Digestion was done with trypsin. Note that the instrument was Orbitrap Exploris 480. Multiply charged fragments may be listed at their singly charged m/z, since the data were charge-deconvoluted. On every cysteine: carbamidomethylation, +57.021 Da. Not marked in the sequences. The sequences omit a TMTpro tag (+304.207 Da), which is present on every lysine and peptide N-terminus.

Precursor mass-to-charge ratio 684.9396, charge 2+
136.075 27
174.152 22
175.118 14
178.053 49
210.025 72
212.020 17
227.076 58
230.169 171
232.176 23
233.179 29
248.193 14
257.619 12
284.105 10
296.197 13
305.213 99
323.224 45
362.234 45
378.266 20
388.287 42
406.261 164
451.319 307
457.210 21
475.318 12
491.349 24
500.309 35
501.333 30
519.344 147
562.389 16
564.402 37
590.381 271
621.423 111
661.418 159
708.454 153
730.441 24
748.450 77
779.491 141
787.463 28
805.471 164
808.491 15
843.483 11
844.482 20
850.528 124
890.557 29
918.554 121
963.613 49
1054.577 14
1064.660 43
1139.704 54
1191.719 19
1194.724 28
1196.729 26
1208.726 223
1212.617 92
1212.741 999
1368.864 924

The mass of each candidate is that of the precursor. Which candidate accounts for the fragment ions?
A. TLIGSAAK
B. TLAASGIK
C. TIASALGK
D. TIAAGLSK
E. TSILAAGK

B. The counts of b and y ions that match are 6 for A, 14 for B, 10 for C, 10 for D and 4 for E.

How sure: confident
Peaks accounted for: y1 = 451.319, y2 = 564.402, y3 = 621.423, y4 = 708.454, y5 = 779.491, y6 = 850.528, y7 = 963.613, b1 = 406.261, b2 = 519.344, b3 = 590.381, b4 = 661.418, b5 = 748.450, b6 = 805.471, b7 = 918.554, b2-H2O = 501.333, b5-H2O = 730.441, b6-H2O = 787.463, a1 = 378.266, a2 = 491.349, a3 = 562.389, a7 = 890.557, p = 1368.864, cleaved tag = 305.213